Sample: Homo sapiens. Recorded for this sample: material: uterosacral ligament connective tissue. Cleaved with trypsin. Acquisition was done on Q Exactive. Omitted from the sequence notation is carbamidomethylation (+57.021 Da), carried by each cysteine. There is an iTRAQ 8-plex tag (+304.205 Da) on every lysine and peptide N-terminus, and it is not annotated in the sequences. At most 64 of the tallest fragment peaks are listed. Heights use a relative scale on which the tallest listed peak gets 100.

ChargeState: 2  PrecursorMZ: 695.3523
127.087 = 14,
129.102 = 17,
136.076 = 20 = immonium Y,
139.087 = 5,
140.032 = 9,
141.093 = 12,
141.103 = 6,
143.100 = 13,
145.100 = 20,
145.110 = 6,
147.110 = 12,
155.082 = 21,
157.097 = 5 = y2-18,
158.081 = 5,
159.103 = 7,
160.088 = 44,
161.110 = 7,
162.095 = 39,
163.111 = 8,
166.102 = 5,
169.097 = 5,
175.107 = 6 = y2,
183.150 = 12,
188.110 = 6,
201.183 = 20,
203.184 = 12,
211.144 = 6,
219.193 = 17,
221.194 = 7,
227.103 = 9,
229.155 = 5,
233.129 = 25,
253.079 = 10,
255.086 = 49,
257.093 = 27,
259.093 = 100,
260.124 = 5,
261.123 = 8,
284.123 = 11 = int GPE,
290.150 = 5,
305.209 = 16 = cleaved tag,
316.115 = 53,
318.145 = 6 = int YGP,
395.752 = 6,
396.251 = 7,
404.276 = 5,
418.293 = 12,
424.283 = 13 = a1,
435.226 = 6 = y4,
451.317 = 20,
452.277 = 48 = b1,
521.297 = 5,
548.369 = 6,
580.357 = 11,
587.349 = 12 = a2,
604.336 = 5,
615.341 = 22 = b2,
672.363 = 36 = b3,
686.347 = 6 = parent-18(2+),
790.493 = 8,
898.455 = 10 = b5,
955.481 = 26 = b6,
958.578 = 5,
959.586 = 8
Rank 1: FYGPEGPYGV
ID confidence: 99%
Other contenders: -
Modifications: only the fixed ones | Elemental formula: C60[13C]7H92N13[15N]O18 | Precursor mass error: -1.3 ppm | Share of listed intensity explained: 25% | Cleavages seen: 6 of 9 | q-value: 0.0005 | Protein match: Membrane-associated progesterone receptor component 1 (PGRMC1, O00264) | Protein positions: 106-115 | Organism: Homo sapiens | Stretches of unproven order: P4-E5, P7-Y8, G9-V10